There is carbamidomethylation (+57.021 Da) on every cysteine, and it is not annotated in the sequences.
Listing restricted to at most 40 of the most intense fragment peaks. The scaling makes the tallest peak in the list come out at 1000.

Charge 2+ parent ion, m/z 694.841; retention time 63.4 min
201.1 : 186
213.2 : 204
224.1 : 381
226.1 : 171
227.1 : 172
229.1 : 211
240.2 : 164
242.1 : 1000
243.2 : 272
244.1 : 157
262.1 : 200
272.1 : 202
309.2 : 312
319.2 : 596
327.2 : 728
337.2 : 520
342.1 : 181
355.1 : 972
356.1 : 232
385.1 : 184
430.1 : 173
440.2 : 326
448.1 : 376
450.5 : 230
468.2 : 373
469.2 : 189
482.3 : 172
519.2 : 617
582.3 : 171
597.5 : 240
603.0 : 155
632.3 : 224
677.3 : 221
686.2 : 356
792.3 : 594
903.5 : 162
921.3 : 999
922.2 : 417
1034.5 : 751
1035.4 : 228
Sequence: PGSLIECIAEGDK, 0.99
Explained intensity: 72%
Precursor neutral mass: 1387.667 Da
Stretches of unproven order: P1-S3, D12-K13
Annotation: 224.1 b3-H2O+; 242.1 b3+; 262.1 y2+; 319.2 y3+; 327.2 a4+; 337.2 b4-H2O+; 355.1 b4+; 356.1 b4+ M+1; 430.1 y4-H2O+; 440.2 a5+; 448.1 y4+; 468.2 b5+; 519.2 y5+; 632.3 y6+; 686.2 parent-H2O++; 792.3 y7+; 921.3 y8+; 922.2 y8+ M+1; 1034.5 y9+; 1035.4 y9+ M+1

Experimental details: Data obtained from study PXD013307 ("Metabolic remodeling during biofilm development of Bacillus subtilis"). Biological source: Bacillus subtilis subsp. subtilis NCIB 3610 = ATCC 6051 = DSM 10. Protease for the digest: trypsin. Peptides were fragmented with HCD. MS2 resolution: low (0.5 m/z tolerance).